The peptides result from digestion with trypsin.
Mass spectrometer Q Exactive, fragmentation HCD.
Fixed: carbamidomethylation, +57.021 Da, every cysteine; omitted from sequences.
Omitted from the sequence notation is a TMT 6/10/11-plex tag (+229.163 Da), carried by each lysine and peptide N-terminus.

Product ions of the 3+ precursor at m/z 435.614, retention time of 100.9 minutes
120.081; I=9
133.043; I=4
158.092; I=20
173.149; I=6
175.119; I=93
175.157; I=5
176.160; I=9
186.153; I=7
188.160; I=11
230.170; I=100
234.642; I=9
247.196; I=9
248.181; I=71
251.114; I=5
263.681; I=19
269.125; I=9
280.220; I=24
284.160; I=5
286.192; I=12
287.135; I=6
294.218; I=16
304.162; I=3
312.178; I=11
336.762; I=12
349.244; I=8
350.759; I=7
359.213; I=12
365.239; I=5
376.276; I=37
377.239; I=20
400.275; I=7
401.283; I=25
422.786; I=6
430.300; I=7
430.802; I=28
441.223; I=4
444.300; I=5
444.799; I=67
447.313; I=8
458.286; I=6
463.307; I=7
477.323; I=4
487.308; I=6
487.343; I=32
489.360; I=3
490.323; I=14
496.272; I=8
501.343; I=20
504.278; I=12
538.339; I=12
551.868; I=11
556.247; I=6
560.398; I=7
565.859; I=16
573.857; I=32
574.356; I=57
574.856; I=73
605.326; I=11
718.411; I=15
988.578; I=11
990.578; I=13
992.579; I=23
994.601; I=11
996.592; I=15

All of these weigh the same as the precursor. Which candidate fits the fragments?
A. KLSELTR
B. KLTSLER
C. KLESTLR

It's B: KLTSLER. Matched b and y ions: 6 for A, 11 for B and 6 for C.

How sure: 0.99
Identified fragments: [(158.09, "y1-NH3"), (175.12, "y1"), (230.17, "whole tag"), (287.14, "y2-NH3"), (294.22, "b1^2"), (304.16, "y2"), (350.76, "b2^2"), (401.28, "b3^2"), (444.80, "b4^2"), (501.34, "b5^2"), (504.28, "y4"), (565.86, "b6^2"), (605.33, "y5"), (718.41, "y6")]